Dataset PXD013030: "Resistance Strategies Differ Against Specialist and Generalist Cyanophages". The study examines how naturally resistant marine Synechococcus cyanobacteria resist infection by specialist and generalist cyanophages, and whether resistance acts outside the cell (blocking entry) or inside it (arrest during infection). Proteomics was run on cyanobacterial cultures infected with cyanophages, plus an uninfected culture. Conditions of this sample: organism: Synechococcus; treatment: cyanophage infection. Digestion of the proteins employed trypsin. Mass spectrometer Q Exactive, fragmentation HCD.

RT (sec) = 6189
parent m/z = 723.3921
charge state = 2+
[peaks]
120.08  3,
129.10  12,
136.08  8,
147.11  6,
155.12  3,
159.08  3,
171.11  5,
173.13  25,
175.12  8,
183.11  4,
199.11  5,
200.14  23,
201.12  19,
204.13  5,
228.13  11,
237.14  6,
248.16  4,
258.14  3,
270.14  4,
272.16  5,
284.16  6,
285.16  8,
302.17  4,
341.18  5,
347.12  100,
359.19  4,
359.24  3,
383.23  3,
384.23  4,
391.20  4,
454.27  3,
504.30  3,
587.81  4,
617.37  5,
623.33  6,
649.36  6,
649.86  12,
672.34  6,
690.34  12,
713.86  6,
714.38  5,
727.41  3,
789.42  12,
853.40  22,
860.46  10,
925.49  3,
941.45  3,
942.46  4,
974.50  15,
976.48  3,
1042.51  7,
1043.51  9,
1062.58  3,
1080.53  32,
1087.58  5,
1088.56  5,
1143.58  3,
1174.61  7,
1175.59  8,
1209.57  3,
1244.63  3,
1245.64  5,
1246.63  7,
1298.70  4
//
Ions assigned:
175.12  y1 +R
617.37  y5
789.42  y7 +GD
860.46  y8 +A
974.50  y9 +N
1087.58  y10 +L
1174.61  y11 +S
587.81  y11 2+
623.33  y12 2+ +A
201.12  b2 +SL
272.16  b3 +A
359.19  b4 +S
714.38  b8
183.11  b2-H2O
341.18  b4-H2O
454.27  b5-H2O
173.13  a2
258.14  LSG internal
ID: SLASLNAGDLSGK(+57.02)R, probability 0.70 / none of these, probability 0.30